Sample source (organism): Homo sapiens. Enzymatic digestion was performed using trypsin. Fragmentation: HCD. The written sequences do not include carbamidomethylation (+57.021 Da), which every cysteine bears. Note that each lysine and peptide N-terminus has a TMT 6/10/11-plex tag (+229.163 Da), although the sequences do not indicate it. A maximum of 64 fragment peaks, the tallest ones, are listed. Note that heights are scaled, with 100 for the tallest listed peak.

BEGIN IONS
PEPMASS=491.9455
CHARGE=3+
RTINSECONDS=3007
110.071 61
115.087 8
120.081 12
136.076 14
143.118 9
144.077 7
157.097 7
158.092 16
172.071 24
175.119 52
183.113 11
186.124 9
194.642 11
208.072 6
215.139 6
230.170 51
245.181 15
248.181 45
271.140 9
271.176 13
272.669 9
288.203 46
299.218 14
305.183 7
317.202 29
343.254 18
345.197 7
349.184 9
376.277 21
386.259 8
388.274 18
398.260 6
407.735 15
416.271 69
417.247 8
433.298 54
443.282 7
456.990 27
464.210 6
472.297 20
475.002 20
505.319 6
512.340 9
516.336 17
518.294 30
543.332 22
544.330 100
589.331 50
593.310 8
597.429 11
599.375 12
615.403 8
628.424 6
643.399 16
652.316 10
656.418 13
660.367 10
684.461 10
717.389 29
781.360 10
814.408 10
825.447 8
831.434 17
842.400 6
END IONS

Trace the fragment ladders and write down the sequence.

Precursor record: m/z 491.9455 | charge 3+ | neutral mass 1472.815 Da.

y ladder from the C-terminus, baseline water + proton = 19.018:
y1 175.119: +156.101 = R
y2 288.203: +113.084 = L/I
y3 417.247: +129.044 = E
y4 518.294: +101.047 = T
y5 589.331: +71.037 = A
y6 660.367: +71.036 = A
y7 717.389: +57.022 = G
y8 831.434: +114.045 = N
Gap between the last y ion and the whole peptide (MH+): 642.39 = unidentified residues

b ions read from the N-terminal end; the starting point is a proton (1.007):
b1 317.202: +316.195 = S with the terminal +229.16
b2 416.271: +99.069 = V
b3 544.330: +128.059 = Q
b4 643.399: +99.069 = V

The matched peptide is SVQVNGAATELR, calculated mass 1472.815 Da. The steps do not tell L from I, so the letters chosen there are not shown by the ladders.

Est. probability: 99%
Identified fragments: 144.08 internal NG-CO | 158.09 y1-NH3 | 172.07 internal NG | 175.12 y1 | 230.17 intact tag | 271.14 internal VNG | 271.18 y2-NH3 | 288.20 y2 | 317.20 b1 | 388.27 a2 | 398.26 b2-H2O | 416.27 b2 | 417.25 y3 | 516.34 a3 | 518.29 y4 | 544.33 b3 | 589.33 y5 | 615.40 a4 | 643.40 b4 | 660.37 y6 | 717.39 y7 | 814.41 y8-NH3 | 831.43 y8